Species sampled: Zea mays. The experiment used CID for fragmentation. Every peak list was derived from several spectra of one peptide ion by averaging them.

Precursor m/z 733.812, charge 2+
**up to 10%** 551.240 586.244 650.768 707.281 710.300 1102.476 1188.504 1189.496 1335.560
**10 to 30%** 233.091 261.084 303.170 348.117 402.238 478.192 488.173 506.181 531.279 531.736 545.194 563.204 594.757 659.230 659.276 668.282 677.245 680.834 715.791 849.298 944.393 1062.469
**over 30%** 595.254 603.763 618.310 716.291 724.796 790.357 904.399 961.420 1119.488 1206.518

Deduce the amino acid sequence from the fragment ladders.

At charge 2+, a precursor m/z of 733.812 gives a neutral mass of 1465.609 Da.

Take water plus a proton (19.018) as the start and read the y series from the C-terminus:
y2 303.170: +284.152 = a gap (could be Q + R, in either order)
y3 402.238: +99.068 = V
y4 531.279: +129.041 = E
y5 618.310: +87.031 = S
y7 790.357: +172.047 = a gap (could be D + G, in either order)
y8 904.399: +114.042 = N
y9 961.420: +57.021 = G
y10 1062.469: +101.049 = T
y11 1119.488: +57.019 = G
y12 1206.518: +87.030 = S
y13 1335.560: +129.042 = E
Spacing between the final y ion and MH+: 131.06 = M

b series, reading in from the N-terminus, initial value a proton (1.007):
b2 261.084: +260.077 = a gap (could be E + M, in either order)
b3 348.117: +87.033 = S
b5 506.181: +158.064 = a gap (could be A + S, or G + T, in either order)
b6 563.204: +57.023 = G
b7 677.245: +114.041 = N
b9 849.298: +172.053 = a gap (could be D + G, in either order)

Sequence with mass gaps: MESGTGN<172.053>SEV<284.152>.

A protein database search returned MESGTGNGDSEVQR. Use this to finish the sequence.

Gap 172.053 -> GD (172.048)
Gap 284.152 -> QR (284.160)
The peptide's calculated mass is 1465.610 Da.

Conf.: 99%
Ions assigned: a2 = 233.091 | b2 = 261.084 | y2 = 303.170 | b3 = 348.117 | y3 = 402.238 | a5 = 478.192 | b5-H2O = 488.173 | b5 = 506.181 | y4 = 531.279 | y10++ = 531.736 | b6-H2O = 545.194 | y11-H2O++ = 551.240 | b6 = 563.204 | y12-H2O++ = 594.757 | y12-NH3++ = 595.254 | y12++ = 603.763 | y5 = 618.310 | b7-H2O = 659.230 | y13-H2O++ = 659.276 | y13++ = 668.282 | b7 = 677.245 | precursor-H2O++ = 724.796 | y7 = 790.357 | b9 = 849.298 | y8 = 904.399 | y9-NH3 = 944.393 | y9 = 961.420 | y10 = 1062.469 | y11 = 1119.488 | y12-H2O = 1188.504 | y12-NH3 = 1189.496 | y12 = 1206.518 | y13 = 1335.560